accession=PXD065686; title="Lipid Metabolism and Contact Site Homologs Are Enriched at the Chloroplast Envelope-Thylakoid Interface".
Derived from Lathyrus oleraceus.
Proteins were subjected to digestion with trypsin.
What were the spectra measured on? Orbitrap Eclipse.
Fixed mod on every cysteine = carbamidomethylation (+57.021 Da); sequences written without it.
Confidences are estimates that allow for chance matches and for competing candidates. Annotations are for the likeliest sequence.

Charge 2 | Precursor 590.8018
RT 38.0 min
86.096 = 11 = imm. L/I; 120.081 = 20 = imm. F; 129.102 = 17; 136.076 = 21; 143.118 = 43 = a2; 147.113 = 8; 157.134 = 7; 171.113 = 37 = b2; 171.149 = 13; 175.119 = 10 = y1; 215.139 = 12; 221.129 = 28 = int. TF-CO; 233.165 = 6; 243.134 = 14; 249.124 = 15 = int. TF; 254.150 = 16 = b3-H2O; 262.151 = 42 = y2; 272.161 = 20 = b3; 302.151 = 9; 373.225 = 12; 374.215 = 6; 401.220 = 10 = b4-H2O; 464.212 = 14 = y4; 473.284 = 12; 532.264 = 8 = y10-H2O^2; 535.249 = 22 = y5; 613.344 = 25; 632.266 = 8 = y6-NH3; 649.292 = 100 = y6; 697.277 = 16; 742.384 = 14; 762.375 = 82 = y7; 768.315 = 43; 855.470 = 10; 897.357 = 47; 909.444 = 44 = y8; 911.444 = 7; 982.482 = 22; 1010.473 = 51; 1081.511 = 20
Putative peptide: VATFINASDSR [0.99]
Mass error: +0.5 ppm; Share of listed intensity explained: 57%; Bonds covered: 8 of 10; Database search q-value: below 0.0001; Protein's organism: Pisum sativum; Measured neutral mass: 1179.589 Da